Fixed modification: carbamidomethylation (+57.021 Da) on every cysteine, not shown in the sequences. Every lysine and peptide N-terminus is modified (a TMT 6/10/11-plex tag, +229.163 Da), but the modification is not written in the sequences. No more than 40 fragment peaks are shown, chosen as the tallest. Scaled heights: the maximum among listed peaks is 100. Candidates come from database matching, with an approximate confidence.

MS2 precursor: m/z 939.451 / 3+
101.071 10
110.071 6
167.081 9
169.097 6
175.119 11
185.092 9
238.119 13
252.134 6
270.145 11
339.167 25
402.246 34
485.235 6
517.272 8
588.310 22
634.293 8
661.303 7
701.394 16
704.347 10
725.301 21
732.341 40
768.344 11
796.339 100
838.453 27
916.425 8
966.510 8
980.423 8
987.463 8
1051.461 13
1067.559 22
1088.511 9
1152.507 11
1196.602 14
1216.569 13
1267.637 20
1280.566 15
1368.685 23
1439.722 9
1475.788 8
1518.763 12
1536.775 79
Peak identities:
- 796.339: b5
- 1536.775: y14
- 732.341: b5-CH4SO
- 402.246: y3
- 838.453: y7
- 1368.685: y12
- 588.310: y5
- 1067.559: y9
- 725.301: b4
- 1267.637: y11
- 701.394: y6
- 1280.566: b10
- 1196.602: y10
- 1216.569: b10-CH4SO
- 1051.461: b8
- 1518.763: y14-H2O
- 768.344: a5
- 175.119: y1
- 270.145: internal-PAT
- 1152.507: b9
- 101.071: Q immonium
- 185.092: internal-PS
- 1088.511: b9-CH4SO
- 1439.722: y13
- 167.081: internal-PS-H2O
- 980.423: b7
- 916.425: b7-CH4SO
- 966.510: y8
- 987.463: b8-CH4SO
- 517.272: y4
- 661.303: b4-CH4SO
- 169.097: internal-AP
- 252.134: internal-PAT-H2O
- 110.071: H immonium
- 485.235: internal-PSATQ
Peptide: MM(ox)CGAPSATQPATAETQHIADQVR
Confidence: 65%
Runners-up: M(ox)MCGAPSATQPATAETQHIADQVR, 35%
Precursor neutral mass: 2815.331 Da

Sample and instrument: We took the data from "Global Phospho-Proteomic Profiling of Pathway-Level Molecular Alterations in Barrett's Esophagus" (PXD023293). In terms of species, the sample is from Homo sapiens. Sample conditions: material: esophageal biopsy; multiplexed: Barrett's esophagus, paired adjacent normal and non-Barrett's control biopsies. Proteolysis was carried out with trypsin. Which instrument? Q Exactive HF-X. Processing: isotope clusters collapsed and converted to charge 1; other peaks left as measured.